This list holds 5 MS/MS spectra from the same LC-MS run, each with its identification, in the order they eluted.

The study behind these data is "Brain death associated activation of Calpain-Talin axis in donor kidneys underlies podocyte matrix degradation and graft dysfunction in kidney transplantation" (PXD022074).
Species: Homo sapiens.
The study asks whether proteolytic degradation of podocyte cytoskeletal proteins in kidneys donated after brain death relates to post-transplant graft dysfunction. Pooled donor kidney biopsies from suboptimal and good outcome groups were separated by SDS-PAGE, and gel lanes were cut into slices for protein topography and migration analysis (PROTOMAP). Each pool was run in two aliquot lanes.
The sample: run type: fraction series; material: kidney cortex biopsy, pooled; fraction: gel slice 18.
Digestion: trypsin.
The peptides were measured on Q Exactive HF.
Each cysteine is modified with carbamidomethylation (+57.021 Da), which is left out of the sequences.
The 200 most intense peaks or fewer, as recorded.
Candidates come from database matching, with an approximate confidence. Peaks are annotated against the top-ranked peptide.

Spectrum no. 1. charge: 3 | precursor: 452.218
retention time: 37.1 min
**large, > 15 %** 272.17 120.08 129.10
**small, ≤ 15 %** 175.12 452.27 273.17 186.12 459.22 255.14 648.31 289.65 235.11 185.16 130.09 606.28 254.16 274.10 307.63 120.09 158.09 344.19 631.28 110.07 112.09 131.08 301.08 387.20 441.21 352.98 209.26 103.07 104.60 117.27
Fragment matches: [(175.12, "y1 +R"), (272.17, "y2 +P"), (387.20, "y3 +D"), (648.31, "y5 +NF"), (186.12, "b2 +GK"), (344.19, "b4 +SA"), (459.22, "b5 +D"), (606.28, "b6 +F"), (158.09, "y1-17"), (254.16, "y2-18"), (631.28, "y5-17"), (255.14, "b3-18"), (441.21, "b5-18"), (274.10, "internal SAD"), (112.09, "imm. R-17"), (120.08, "imm. F"), (273.17, "y2 13C")]
Candidates, best first:
  GKSADFTNFDPR, high
Intensity explained: 80%; Species: Homo sapiens

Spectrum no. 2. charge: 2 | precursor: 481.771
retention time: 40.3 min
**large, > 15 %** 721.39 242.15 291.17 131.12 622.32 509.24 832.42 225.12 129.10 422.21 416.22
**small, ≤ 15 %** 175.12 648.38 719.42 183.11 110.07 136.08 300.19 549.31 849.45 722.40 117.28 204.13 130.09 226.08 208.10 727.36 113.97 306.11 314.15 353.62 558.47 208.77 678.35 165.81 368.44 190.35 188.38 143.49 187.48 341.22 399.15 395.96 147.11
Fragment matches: [(147.11, "y1 +K"), (204.13, "y2 +G"), (291.17, "y3 +S"), (422.21, "y4 +M"), (509.24, "y5 +S"), (622.32, "y6 +L"), (721.39, "y7 +V"), (849.45, "y8 +Q"), (242.15, "b2 +IQ"), (341.22, "b3 +V"), (129.10, "y1-18"), (130.09, "y1-17"), (832.42, "y8-17"), (416.22, "y8-18^2+"), (225.12, "b2-17"), (300.19, "internal VLS"), (306.11, "internal SMS"), (722.40, "y7 13C")]
Candidates, best first:
  IQVLSMSGK, high
Intensity explained: 68%; Species: Homo sapiens
Another precursor seems to contribute: NQAVNFLR/2 at m/z 481.27, with y1 175.12, b3 314.15, y4 549.31, y5 648.38, y6 719.42

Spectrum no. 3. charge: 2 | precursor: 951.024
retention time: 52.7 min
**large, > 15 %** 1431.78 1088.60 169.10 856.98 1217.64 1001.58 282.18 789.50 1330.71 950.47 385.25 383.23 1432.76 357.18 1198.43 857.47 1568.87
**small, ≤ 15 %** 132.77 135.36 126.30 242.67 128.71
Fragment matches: [(385.25, "y3 +PLR"), (789.50, "y6 +IKY"), (1001.58, "y8 +PD"), (1088.60, "y9 +S"), (1217.64, "y10 +E"), (1330.71, "y11 +L"), (1431.78, "y12 +T"), (856.98, "y15^2+ +PAI"), (357.18, "b4"), (169.10, "internal PA"), (282.18, "internal PAI"), (383.23, "internal TPAI"), (857.47, "y15^2+ 13C")]
Candidates, best first:
  STPAITLESPDIKYPLR, high
Intensity explained: 82%; Species: Homo sapiens

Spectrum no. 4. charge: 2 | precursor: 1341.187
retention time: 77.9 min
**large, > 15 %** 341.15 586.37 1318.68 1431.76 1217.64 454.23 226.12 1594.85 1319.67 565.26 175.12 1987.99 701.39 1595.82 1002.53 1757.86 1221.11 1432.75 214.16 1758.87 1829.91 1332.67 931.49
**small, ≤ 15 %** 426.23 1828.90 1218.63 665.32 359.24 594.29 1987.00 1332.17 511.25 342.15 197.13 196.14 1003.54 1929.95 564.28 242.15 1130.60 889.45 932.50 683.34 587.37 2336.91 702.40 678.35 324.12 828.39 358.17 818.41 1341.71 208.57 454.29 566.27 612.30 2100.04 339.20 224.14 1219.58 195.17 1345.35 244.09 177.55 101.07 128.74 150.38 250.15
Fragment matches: [(175.12, "y1 +R"), (359.24, "y3 +AL"), (586.37, "y5 +NL"), (701.39, "y6 +D"), (931.49, "y8 +MV"), (1002.53, "y9 +A"), (1130.60, "y10 +Q"), (1217.64, "y11 +S"), (1318.68, "y12 +T"), (1431.76, "y13 +L"), (1594.85, "y14 +Y"), (1757.86, "y15 +Y"), (1828.90, "y16 +A"), (1929.95, "y17 +T"), (1987.00, "y18 +G"), (2100.04, "y19 +L"), (242.15, "b2 +QL"), (339.20, "b3 +P"), (224.14, "b2-18"), (564.28, "b5-18"), (565.26, "b5-17"), (678.35, "b6-17"), (101.07, "a1"), (214.16, "a2"), (1332.17, "precursor-18^2+"), (226.12, "internal PQ"), (244.09, "internal QD"), (341.15, "internal PQD"), (511.25, "internal AYYL"), (612.30, "internal PQDLGT"), (342.15, "internal PQD 13C"), (587.37, "y5 13C"), (702.40, "y6 13C"), (1003.54, "y9 13C"), (1332.67, "precursor-18^2+ 13C"), (1432.75, "y13 13C"), (1758.87, "y15 13C"), (1829.91, "y16 13C")]
Candidates, best first:
  QLPQDLGTAYYLTSQAMVDNLALR, high
Intensity explained: 71%; Species: Homo sapiens

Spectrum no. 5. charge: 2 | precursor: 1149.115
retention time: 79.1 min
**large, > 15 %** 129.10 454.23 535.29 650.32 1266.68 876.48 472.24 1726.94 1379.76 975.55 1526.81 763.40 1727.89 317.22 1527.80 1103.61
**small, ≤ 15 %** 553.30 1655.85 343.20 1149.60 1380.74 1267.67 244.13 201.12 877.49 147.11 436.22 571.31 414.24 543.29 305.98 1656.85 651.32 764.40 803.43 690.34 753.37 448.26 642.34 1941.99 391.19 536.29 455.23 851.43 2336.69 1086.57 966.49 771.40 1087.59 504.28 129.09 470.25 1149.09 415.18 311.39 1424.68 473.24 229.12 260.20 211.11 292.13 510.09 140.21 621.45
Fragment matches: [(147.11, "y1 +K"), (260.20, "y2 +L"), (317.22, "y3 +G"), (448.26, "y4 +M"), (535.29, "y5 +S"), (650.32, "y6 +D"), (763.40, "y7 +I"), (876.48, "y8 +L"), (975.55, "y9 +V"), (1103.61, "y10 +Q"), (1266.68, "y11 +Y"), (1379.76, "y12 +L"), (1526.81, "y13 +F"), (1655.85, "y14 +E"), (229.12, "b2 +EV"), (472.24, "b4 +KD"), (571.31, "b5 +V"), (642.34, "b6 +A"), (771.40, "b7 +E"), (129.10, "y1-18"), (1086.57, "y10-17"), (211.11, "b2-18"), (454.23, "b4-18"), (553.30, "b5-18"), (753.37, "b7-18"), (201.12, "a2"), (244.13, "internal KD"), (292.13, "internal YQ"), (343.20, "internal VKD"), (391.19, "internal YQV"), (414.24, "internal KDVA"), (415.18, "internal DVAE"), (504.28, "internal LYQV"), (473.24, "b4 13C"), (536.29, "y5 13C"), (651.32, "y6 13C"), (764.40, "y7 13C"), (877.49, "y8 13C"), (1527.80, "y13 13C"), (1656.85, "y14 13C")]
Candidates, best first:
  EVKDVAEFLYQVLIDSMGLK, fairly high
Intensity explained: 78%; Species: Homo sapiens